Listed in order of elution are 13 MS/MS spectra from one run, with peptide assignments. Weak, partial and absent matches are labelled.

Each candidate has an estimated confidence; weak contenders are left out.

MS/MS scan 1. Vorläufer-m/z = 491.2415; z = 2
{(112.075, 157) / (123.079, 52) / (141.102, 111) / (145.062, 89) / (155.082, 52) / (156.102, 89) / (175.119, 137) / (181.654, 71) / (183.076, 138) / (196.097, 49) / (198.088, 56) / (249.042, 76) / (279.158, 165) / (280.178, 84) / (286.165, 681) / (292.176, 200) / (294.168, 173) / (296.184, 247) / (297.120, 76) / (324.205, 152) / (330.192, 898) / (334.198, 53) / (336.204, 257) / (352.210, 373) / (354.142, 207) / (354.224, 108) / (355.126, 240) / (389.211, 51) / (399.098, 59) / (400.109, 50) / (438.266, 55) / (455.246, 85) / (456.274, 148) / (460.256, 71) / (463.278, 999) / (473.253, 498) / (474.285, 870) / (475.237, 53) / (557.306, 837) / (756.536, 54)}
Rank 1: (-17.03)-QANGAPAVDR (confidence 99%)
Modified residues: cyclisation to pyroglutamate on the N-terminus | Calculated monoisotopic mass: 980.4676 Da | Precursor error: +0.9 ppm | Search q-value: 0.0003 | Organism: Mycobacterium tuberculosis
Fragment annotation: 155.08 a2+, 175.12 y1+, 183.08 b2+, 279.16 y5++, 297.12 b3+, 354.14 b4+, 389.21 y3+, 460.26 y4+, 557.31 y5+

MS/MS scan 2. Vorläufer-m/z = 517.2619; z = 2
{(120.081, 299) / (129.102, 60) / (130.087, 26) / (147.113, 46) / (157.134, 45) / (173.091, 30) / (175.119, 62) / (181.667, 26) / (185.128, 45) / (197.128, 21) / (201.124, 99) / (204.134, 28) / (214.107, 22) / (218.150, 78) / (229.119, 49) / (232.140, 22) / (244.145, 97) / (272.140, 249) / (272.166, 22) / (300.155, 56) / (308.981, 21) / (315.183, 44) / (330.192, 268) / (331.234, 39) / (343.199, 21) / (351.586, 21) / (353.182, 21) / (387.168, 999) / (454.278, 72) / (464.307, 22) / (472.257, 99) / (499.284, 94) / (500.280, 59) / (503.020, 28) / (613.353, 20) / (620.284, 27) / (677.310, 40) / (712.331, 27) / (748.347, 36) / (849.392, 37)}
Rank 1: LATAGSVDDGK (confidence 90%)
Modified residues: none | Calculated monoisotopic mass: 1032.5088 Da | Precursor error: +0.5 ppm | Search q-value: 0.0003 | Organism: Mycobacterium tuberculosis
Fragment annotation: 129.10 y1-H2O+, 130.09 y1-NH3+, 147.11 y1+, 157.13 a2+, 185.13 b2+, 204.13 y2+, 620.28 y6+, 677.31 y7+, 748.35 y8+, 849.39 y9+

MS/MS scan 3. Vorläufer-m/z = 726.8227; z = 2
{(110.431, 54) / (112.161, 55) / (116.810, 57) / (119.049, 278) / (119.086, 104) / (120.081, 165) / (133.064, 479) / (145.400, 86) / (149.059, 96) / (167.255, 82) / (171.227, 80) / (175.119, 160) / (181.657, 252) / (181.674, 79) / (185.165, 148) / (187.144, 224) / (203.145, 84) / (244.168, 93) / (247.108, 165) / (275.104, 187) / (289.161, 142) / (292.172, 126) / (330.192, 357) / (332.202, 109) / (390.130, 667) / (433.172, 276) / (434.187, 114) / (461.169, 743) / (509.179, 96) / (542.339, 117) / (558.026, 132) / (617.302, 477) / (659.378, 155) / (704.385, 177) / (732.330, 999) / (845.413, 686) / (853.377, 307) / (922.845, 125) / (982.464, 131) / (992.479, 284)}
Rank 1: (-17.03)-QYDAFIDAQENR (confidence 99%)
Modified residues: cyclisation to pyroglutamate on the N-terminus | Calculated monoisotopic mass: 1451.6317 Da | Precursor error: -0.6 ppm | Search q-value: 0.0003 | Organism: Mycobacterium tuberculosis
Fragment annotation: 120.08 imm(F), 175.12 y1+, 247.11 a2+, 275.10 b2+, 289.16 y2+, 390.13 b3+, 433.17 a4+, 461.17 b4+, 617.30 y5+, 732.33 y6+, 845.41 y7+, 992.48 y8+

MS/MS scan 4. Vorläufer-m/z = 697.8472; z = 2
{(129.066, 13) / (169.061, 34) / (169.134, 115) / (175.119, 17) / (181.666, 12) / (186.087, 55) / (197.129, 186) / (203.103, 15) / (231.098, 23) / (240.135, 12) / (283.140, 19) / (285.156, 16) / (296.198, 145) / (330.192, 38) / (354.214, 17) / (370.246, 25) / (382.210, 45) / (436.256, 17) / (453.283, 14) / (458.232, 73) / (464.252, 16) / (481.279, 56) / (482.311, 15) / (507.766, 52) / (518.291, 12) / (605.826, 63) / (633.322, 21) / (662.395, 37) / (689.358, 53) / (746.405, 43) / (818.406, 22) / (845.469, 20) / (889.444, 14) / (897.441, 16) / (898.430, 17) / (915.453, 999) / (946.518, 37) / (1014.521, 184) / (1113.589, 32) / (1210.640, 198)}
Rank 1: TEAM(+15.99)TVIDVNTGK (confidence 90%)
Modified residues: oxidation on M4 | Calculated monoisotopic mass: 1393.6759 Da | Precursor error: +2.8 ppm | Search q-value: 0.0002 | Organism: Mycobacterium tuberculosis
Fragment annotation: 203.10 a2+, 231.10 b2+, 518.29 y5+, 633.32 y6+, 746.41 y7+, 845.47 y8+, 946.52 y9+

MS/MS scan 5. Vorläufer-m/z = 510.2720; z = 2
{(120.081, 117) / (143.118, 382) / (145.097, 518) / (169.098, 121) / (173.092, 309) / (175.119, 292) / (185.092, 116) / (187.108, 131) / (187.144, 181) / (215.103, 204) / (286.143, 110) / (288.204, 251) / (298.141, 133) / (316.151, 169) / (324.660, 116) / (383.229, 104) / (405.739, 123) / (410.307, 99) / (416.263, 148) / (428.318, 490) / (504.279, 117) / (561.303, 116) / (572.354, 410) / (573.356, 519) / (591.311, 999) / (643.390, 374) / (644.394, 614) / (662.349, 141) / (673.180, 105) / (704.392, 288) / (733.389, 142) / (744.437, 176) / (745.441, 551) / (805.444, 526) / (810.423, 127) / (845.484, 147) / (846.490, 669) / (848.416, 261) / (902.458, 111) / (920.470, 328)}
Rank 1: VDTISEVTR (confidence 99%)
Modified residues: none | Calculated monoisotopic mass: 1018.5295 Da | Precursor error: -0.0 ppm | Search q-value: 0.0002 | Organism: Mycobacterium tuberculosis
Fragment annotation: 175.12 y1+, 187.11 a2+, 215.10 b2+, 298.14 b3-H2O+, 316.15 b3+, 504.28 y4+, 591.31 y5+, 704.39 y6+, 805.44 y7+, 902.46 y8-H2O+, 920.47 y8+
Probable co-eluting peptide: TATTAGVLQR (2+, m/z 509.29): 173.09 b2+, 416.26 y3+, 572.35 y5+, 643.39 y6+, 744.44 y7+, 845.48 y8+

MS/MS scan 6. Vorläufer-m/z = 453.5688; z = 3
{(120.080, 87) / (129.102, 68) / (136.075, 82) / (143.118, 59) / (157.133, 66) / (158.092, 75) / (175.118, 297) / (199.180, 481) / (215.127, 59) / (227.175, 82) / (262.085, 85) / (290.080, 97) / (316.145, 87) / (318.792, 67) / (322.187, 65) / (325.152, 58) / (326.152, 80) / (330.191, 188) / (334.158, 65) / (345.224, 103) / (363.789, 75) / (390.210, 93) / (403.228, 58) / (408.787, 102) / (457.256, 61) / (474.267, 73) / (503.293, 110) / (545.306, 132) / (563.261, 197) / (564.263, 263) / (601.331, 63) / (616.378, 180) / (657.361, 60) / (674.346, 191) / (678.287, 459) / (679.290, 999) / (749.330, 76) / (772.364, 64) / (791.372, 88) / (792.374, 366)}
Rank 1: ATGAAEAIEAEGLR (confidence 90%)
Modified residues: none | Calculated monoisotopic mass: 1357.6838 Da | Precursor error: +0.6 ppm | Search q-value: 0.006 | Organism: Mycobacterium tuberculosis
Fragment annotation: 158.09 y1-NH3+, 175.12 y1+, 345.22 y3+, 474.27 y4+, 545.31 y5+, 674.35 y6+
Probable co-eluting peptide: LLDC(+57.02)VER (2+, m/z 452.73): 227.18 b2+, 403.23 y3+, 563.26 y4+, 678.29 y5+, 791.37 y6+

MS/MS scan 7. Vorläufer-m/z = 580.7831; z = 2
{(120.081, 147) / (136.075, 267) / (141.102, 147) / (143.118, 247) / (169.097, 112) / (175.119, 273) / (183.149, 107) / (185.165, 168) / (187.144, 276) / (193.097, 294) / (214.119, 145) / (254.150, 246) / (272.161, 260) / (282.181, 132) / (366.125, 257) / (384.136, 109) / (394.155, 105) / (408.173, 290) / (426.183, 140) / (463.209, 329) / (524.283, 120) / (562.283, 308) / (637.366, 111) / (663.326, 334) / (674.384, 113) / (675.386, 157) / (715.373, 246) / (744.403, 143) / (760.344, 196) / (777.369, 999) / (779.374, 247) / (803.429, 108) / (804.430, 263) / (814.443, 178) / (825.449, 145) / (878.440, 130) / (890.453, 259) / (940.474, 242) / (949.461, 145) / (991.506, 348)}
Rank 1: GYDSTLSYVR (confidence 99%)
Modified residues: none | Calculated monoisotopic mass: 1159.5510 Da | Precursor error: +0.6 ppm | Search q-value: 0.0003 | Organism: Mycobacterium tuberculosis
Fragment annotation: 136.08 imm(Y), 175.12 y1+, 193.10 a2+, 524.28 y4+, 637.37 y5+, 825.45 y7+, 940.47 y8+

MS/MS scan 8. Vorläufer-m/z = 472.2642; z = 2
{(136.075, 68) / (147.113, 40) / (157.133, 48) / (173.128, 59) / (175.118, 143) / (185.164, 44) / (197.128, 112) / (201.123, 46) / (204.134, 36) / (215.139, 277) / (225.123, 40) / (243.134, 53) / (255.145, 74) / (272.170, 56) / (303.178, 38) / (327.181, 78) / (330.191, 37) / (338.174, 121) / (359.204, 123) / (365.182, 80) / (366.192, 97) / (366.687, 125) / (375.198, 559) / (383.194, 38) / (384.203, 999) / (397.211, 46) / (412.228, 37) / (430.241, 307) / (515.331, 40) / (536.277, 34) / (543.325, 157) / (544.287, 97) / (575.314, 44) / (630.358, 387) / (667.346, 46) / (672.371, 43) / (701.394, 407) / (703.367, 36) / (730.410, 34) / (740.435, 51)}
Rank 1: ELASLASPR (confidence 99%)
Modified residues: none | Calculated monoisotopic mass: 942.5134 Da | Precursor error: +0.4 ppm | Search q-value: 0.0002 | Organism: Mycobacterium tuberculosis
Fragment annotation: 173.13 internal-SL-CO, 175.12 y1+, 201.12 internal-SL, 215.14 a2+, 225.12 b2-H2O+, 243.13 b2+, 255.15 y2-NH3+, 272.17 y2+, 359.20 y3+, 383.19 b4-H2O+, 412.23 y4-H2O+, 430.24 y4+, 543.33 y5+, 630.36 y6+, 701.39 y7+

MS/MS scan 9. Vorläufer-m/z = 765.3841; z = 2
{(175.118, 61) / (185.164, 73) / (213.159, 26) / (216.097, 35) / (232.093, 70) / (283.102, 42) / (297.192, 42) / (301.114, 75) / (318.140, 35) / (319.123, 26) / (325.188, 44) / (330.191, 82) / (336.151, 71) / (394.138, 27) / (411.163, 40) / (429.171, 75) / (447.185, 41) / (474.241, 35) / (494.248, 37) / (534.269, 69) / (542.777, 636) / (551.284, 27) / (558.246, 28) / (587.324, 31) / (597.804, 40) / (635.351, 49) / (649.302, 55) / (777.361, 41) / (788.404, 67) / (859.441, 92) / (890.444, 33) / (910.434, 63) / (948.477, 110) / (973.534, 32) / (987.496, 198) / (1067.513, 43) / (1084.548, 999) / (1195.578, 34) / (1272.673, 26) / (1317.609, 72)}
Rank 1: LVDDDLANSLANGGR (confidence 90%)
Modified residues: none | Calculated monoisotopic mass: 1528.7481 Da | Precursor error: +3.6 ppm | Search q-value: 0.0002 | Organism: Mycobacterium tuberculosis
Fragment annotation: 175.12 y1+, 185.16 a2+, 213.16 b2+, 474.24 y5+, 558.25 b5+, 587.32 y6+, 788.40 y8+, 859.44 y9+, 1317.61 y13+
Probable co-eluting peptide: SGSSQPPLQDMIDR (2+, m/z 765.87): 232.09 b3+, 319.12 b4+, 447.19 b5+, 534.27 y4+, 649.30 y5+, 777.36 y6+, 890.44 y7+, 987.50 y8+, 1084.55 y9+

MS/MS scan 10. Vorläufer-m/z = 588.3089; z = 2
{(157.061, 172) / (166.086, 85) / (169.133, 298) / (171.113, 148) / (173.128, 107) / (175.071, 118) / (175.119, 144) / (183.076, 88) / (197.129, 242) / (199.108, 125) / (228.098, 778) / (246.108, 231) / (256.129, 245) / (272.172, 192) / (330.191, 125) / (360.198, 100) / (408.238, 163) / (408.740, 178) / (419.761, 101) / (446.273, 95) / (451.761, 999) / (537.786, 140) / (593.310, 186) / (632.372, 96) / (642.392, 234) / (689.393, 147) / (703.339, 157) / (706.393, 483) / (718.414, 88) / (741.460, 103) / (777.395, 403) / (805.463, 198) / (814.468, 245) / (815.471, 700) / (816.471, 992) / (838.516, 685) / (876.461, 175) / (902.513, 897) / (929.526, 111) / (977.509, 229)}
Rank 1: TPTVTEQMLR (confidence 90%)
Modified residues: none | Calculated monoisotopic mass: 1174.6016 Da | Precursor error: +1.4 ppm | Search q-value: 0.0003 | Organism: Mycobacterium tuberculosis
Fragment annotation: 171.11 a2+, 175.12 y1+, 199.11 b2+, 537.79 y9++, 777.40 y6+, 876.46 y7+, 977.51 y8+
Probable co-eluting peptide: SSVPVIM(+15.99)VTAR (2+, m/z 588.33): 175.07 b2+, 446.27 y4+, 593.31 y5+, 706.39 y6+, 805.46 y7+, 902.51 y8+

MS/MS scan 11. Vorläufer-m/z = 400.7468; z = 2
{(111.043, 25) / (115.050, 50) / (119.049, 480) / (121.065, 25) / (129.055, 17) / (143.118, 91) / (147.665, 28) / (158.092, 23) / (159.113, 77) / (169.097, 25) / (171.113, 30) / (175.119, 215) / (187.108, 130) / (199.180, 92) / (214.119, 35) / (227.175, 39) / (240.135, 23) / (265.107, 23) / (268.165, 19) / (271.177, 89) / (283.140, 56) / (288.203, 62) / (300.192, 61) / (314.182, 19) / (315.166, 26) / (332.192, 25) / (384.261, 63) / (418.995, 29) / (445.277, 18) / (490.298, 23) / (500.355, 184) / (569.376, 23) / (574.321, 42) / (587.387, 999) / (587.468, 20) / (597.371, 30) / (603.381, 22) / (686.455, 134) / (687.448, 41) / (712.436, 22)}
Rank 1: LLEIQGK (confidence 90%)
Modified residues: none | Calculated monoisotopic mass: 799.4804 Da | Precursor error: -1.6 ppm | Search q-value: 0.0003 | Organism: Mycobacterium tuberculosis
Fragment annotation: 187.11 y2-NH3+, 199.18 a2+, 227.18 b2+, 314.18 y3-H2O+, 315.17 y3-NH3+, 332.19 y3+, 445.28 y4+, 574.32 y5+

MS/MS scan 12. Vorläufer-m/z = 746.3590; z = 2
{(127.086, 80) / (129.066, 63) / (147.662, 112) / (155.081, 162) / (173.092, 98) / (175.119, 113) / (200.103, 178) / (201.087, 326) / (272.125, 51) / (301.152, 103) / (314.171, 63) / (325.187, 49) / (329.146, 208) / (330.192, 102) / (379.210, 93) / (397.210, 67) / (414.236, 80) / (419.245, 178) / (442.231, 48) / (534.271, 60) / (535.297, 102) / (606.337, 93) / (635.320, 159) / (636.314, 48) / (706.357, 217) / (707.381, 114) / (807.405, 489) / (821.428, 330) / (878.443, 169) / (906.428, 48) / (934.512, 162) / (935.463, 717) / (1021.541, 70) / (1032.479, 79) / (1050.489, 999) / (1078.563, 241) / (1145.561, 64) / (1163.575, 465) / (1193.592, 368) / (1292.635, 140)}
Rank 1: GAAELDGATATDMLR (confidence 99%)
Modified residues: none | Calculated monoisotopic mass: 1490.7035 Da | Precursor error: -0.0 ppm | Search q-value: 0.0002 | Organism: Mycobacterium tuberculosis
Fragment annotation: 129.07 b2+, 155.08 internal-AT-H2O, 173.09 internal-AT, 175.12 y1+, 200.10 b3+, 272.13 internal-AAE, 301.15 a4+, 314.17 internal-AEL, 329.15 b4+, 414.24 a5+, 419.25 y3+, 442.23 b5+, 534.27 y4+, 635.32 y5+, 706.36 y6+, 807.41 y7+, 878.44 y8+, 935.46 y9+, 1032.48 y10-H2O+, 1050.49 y10+, 1145.56 y11-H2O+, 1163.58 y11+
Probable co-eluting peptide: EAVDGSINTAGVFGR (2+, m/z 746.87): 201.09 b2+, 379.21 y3+, 535.30 y5+, 606.34 y6+, 707.38 y7+, 821.43 y8+, 934.51 y9+, 1021.54 y10+, 1078.56 y11+, 1193.59 y12+

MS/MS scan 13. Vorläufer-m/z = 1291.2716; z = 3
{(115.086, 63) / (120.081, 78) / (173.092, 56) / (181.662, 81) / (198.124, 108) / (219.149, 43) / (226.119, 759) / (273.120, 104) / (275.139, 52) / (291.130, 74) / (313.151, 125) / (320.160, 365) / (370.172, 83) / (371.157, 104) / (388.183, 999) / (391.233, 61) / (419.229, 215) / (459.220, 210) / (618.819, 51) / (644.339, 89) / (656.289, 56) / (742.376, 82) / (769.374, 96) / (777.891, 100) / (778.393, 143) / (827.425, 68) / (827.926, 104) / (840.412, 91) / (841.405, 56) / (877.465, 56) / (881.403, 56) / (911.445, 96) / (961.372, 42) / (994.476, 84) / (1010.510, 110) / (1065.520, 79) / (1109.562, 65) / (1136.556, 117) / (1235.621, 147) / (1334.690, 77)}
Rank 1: TAFVPQPGPSTSEIAAVVAELSDGAGAQEETDSAEAPQSG (confidence 60%)
Fragment annotation: 120.08 imm(F), 173.09 b2+, 198.12 internal-PQ-CO, 226.12 internal-PQ, 273.12 y3-H2O+, 291.13 y3+, 313.15 internal-PQS, 320.16 b3+, 370.17 y4-H2O+, 371.16 y4-NH3+, 388.18 y4+, 391.23 a4+, 419.23 b4+, 459.22 y5+, 644.34 b6+, 877.47 b9-H2O+

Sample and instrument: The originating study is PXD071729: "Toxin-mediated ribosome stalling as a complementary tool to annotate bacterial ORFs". Sampled organism(s): Mycobacterium tuberculosis H37Rv. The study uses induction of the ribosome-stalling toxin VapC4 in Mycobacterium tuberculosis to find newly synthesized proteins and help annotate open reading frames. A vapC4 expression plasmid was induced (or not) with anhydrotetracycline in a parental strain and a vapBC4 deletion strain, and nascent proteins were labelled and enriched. Protease for the digest: trypsin. MS instrument: Orbitrap Eclipse.